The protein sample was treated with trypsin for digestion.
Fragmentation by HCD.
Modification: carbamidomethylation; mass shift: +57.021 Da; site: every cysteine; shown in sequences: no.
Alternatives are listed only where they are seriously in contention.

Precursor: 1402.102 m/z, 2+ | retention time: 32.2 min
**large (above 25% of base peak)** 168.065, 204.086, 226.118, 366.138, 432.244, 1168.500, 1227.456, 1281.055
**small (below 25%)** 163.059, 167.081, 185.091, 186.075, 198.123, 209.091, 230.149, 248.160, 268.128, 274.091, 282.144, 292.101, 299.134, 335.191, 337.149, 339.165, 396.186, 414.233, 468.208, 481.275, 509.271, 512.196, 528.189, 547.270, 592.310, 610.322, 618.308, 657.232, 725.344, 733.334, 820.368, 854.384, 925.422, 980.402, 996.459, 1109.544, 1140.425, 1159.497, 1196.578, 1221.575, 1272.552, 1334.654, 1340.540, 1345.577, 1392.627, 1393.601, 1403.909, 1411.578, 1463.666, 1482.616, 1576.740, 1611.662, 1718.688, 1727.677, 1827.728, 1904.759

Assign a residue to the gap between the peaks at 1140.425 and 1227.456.
The residue matching the gap of 87.031 is serine (S), residue mass 87.032.

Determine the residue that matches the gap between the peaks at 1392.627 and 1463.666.
Peak-to-peak difference 71.039; matches alanine (A), residue mass 71.037.

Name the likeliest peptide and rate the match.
{"(ac)-AEPQPPSGGLTDEAALSCCSDADPSTK": "99%"}

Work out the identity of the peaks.
internal PS-H2O (167.08) | internal PS (185.09) | internal PQ-CO (198.12) | internal PQ (226.12) | y_2-H2O (230.15) | y_2 (248.16) | internal PPS (282.14) | internal PSGG (299.13) | y_3 (335.19) | internal PPSG (339.17) | internal PPSGG (396.19) | y_4-H2O (414.23) | y_4 (432.24) | b_4 (468.21) | internal PPSGGL (509.27) | y_5 (547.27) | y_6 (618.31) | y_7 (733.33) | y_8 (820.37) | y_9 (980.40) | y_10 (1140.43) | y_23-H2O(2+) (1159.50) | y_23(2+) (1168.50) | y_11 (1227.46) | y_25-NH3(2+) (1272.55) | y_25(2+) (1281.06) | y_12 (1340.54) | y_26(2+) (1345.58) | b_14 (1392.63) | y_13 (1411.58) | b_15 (1463.67) | y_14 (1482.62) | b_16 (1576.74) | y_15 (1611.66) | y_17 (1827.73)

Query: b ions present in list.
b4, b14, b15 and b16.